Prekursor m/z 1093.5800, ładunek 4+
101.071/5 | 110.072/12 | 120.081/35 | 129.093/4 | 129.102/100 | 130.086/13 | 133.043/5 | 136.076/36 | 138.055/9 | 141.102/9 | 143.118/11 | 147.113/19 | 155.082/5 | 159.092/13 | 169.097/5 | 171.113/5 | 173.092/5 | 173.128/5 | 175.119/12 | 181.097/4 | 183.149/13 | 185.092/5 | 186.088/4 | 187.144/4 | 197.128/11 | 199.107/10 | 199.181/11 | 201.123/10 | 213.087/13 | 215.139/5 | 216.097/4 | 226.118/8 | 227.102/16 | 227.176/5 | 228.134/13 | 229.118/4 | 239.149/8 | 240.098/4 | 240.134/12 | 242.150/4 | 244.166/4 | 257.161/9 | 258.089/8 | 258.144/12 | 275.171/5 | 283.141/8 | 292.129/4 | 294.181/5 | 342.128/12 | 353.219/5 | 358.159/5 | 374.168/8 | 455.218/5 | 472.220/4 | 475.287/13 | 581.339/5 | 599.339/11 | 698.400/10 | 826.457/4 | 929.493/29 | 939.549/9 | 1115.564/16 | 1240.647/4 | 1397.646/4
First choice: KLEEVVQILGDKFPC(+57.02)TLVAQKIDLPEYQGEPDEISIQK with an M+1 precursor [60%]
Measured neutral mass: 4370.291 Da (M+1 peak)
Matched peaks: 101.071: Imm-Q | 120.081: Imm-F | 129.102: y1-H2O | 130.086: y1-NH3 | 133.043: Imm-C(cam) | 136.076: Imm-Y | 147.113: y1 | 257.161: y2-H2O | 258.144: y2-NH3 | 275.171: y2 | 342.128: internal EPD | 353.219: b3-H2O | 358.159: internal EEV | 472.220: internal PC(+57.02)TL | 475.287: y4 | 599.339: b5 | 929.493: y8 | 939.549: b8 | 1115.564: y10

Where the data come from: This sample is of Homo sapiens origin. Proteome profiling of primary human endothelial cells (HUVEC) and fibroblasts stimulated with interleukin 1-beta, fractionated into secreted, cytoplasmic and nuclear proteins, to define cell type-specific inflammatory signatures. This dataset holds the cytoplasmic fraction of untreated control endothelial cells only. Digestion of the proteins employed trypsin. Precursors were fragmented using HCD.